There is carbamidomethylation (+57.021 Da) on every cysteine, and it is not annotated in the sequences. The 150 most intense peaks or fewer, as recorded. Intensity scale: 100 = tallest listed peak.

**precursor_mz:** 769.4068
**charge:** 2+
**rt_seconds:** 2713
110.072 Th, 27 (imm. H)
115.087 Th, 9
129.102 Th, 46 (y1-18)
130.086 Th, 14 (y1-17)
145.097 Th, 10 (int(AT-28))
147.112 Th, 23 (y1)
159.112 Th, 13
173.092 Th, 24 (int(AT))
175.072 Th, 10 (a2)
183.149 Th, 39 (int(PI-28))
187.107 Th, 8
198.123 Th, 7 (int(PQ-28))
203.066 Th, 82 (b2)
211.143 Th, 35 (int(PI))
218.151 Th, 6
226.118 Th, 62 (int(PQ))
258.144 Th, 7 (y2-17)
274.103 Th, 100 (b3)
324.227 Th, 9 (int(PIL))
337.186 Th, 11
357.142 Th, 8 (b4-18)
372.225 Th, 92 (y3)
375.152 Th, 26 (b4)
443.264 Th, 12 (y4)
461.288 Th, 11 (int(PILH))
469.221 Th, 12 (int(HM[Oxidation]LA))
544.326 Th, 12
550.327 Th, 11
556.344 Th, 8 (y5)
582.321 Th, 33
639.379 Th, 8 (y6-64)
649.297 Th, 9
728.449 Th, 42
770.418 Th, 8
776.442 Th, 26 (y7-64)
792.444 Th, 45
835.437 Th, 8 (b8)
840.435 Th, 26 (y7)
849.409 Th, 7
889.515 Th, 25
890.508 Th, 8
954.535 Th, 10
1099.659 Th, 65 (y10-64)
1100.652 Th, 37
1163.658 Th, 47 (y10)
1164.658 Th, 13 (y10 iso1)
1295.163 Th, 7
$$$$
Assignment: SDATPILHM[Oxidation]LAPQK
Estimated confidence: firm
Mods: oxidation on M9
Chemical formula: C67H112N18O21S
Error: +1.3 ppm
Bond coverage: 9 of 13
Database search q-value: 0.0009
Protein: Methylene-tetrahydromethanopterin dehydrogenase (SAMN04488557_3875, A0A1I7NW95)
Protein positions: 2-15
Neutral mass: 1536.799 Da

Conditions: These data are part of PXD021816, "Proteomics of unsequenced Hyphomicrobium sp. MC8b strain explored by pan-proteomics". This one is from Hyphomicrobium sp. MC8b. Recorded for this sample: strain: MC8b; material: cells; medium: mineral minimal medium; time: exponential phase; genome: PRJEB40967. The peptides come from proteins digested with trypsin. Instrument | Q Exactive HF.